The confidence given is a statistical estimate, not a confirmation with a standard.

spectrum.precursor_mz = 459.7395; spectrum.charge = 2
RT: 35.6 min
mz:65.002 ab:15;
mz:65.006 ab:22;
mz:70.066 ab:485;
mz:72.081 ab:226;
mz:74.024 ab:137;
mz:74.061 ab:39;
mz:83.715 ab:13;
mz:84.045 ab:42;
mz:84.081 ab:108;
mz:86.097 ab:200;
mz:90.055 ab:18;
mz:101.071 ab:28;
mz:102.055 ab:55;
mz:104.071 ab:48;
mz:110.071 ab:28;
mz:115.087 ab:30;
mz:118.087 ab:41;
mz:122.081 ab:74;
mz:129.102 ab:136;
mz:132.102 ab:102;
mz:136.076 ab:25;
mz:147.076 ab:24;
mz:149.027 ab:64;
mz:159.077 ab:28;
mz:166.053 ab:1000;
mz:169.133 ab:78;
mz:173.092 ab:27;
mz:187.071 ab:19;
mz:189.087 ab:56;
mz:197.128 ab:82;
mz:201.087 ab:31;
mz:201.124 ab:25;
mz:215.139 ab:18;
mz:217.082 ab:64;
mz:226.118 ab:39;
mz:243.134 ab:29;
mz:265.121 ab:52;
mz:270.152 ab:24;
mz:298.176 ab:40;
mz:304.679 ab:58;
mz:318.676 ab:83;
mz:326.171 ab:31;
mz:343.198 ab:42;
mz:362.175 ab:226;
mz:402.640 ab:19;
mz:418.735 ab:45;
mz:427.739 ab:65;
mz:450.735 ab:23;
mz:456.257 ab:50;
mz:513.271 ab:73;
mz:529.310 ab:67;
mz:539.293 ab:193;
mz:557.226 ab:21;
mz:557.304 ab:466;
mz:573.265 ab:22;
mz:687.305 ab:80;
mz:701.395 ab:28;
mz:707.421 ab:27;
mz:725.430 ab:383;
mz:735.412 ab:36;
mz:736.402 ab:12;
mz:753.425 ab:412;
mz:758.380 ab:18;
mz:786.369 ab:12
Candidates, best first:
  RDLATPVM[+15.9949] | 60%
  RALDTPVM[+15.9949] | 40%
Observed mass: 917.464 Da
Peak identities (top candidate):
70.066 imm P
72.081 imm V
74.061 imm T
86.097 imm L/I
102.055 y1-CH4SO
166.053 y1
169.133 internal PV-CO
173.092 internal AT
197.128 internal PV
201.124 y2-CH4SO
265.121 y2
270.152 b5-H2O++
298.176 y3-CH4SO
318.676 b6-H2O++
362.175 y3
427.739 precursor-CH4SO++
450.735 precursor-H2O++
456.257 b4
529.310 a5
539.293 b5-H2O
557.304 b5
725.430 a7
735.412 b7-H2O
736.402 b7-NH3
753.425 b7

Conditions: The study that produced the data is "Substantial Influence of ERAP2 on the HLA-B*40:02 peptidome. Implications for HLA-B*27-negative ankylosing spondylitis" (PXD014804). The sample comes from Homo sapiens. Conditions of this sample: strain: HMy2.C1R transfected with HLA-B*40:02; material: B lymphoblastoid cells; extract: HLA class I-bound peptides (W6/32 immunoaffinity, acid elution). Digestion protocol: none (no protease). Spectra were acquired by HCD fragmentation; the instrument was Q Exactive.